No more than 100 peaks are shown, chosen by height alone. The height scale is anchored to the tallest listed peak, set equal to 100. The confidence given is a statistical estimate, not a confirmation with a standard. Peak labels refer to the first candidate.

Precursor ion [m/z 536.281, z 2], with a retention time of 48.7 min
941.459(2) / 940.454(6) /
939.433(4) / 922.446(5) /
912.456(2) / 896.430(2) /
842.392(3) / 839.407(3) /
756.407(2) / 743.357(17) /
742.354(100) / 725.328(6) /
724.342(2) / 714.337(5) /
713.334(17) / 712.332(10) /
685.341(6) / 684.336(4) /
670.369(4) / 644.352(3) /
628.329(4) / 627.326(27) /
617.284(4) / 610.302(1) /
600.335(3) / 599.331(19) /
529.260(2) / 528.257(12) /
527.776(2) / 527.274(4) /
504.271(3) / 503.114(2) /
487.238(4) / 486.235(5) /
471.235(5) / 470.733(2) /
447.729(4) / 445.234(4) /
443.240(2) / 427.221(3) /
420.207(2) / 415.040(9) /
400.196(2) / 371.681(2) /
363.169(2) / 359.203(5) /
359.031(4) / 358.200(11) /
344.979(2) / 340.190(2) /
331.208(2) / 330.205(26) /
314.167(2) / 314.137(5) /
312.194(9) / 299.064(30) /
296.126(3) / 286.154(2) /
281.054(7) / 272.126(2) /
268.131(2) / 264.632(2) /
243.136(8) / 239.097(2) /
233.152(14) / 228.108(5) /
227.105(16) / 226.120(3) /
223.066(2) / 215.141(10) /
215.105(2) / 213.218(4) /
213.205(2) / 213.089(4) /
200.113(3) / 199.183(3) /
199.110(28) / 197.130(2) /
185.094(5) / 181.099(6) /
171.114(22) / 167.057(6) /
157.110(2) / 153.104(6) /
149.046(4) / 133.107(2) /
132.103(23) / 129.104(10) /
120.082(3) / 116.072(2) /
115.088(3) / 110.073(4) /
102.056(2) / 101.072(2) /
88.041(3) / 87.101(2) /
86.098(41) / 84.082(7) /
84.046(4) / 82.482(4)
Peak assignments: E-H2O immonium = 84.046, L/I immonium = 86.098, L/I immonium 13C = 87.101, D immonium = 88.041, E immonium = 102.056, y1 = 132.103, y1 13C = 133.107, internal-PT-CO = 171.114, internal-PT-H2O = 181.099, internal-DP-CO = 185.094, internal-PT = 199.110, internal-PT 13C = 200.113, internal-DP = 213.089, internal-VD = 215.105, y2-H2O = 215.141, y2 = 233.152, b5^2 = 264.632, internal-GVD = 272.126, b2 = 286.154, internal-DPT-H2O = 296.126, y3-H2O = 312.194, internal-DPT = 314.137, b6^2 = 314.167, y3 = 330.205, y3 13C = 331.208, b7-NH3^2 = 363.169, b7^2 = 371.681, b3 = 400.196, b8^2 = 420.207, y4-H2O = 427.221, a4 = 443.240, y4 = 445.234, b9^2 = 470.733, b4 = 471.235, precursor-H2O^2 = 527.274, precursor-H2O^2 13C = 527.776, b5 = 528.257, b5 13C = 529.260, a6 = 599.331, a6 13C = 600.335, b6-NH3 = 610.302, b6 = 627.326, b6 13C = 628.329, b7-H2O = 724.342, b7-NH3 = 725.328, b7 = 742.354, b7 13C = 743.357, b8 = 839.407, a9 = 912.456, b9-H2O = 922.446, b9 = 940.454, b9 13C = 941.459
Peptide candidates:
1. RENAGVDPTL (confidence 99%)
PTMs: none; Calculated mass: 1070.5356 Da; Cleavages seen: 8 of 9; Organism: Homo sapiens; Measured neutral mass: 1070.547 Da

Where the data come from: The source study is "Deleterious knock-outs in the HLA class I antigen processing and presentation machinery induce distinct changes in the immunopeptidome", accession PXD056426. Taxonomy: Homo sapiens. Experimental condition: strain: HAP1; material: cultured cells; extract: HLA class I immunopeptides (W6/32 immunoprecipitation). The peptides were measured without protease digestion. For these measurements the instrument was Q Exactive HF and fragmentation was done by HCD.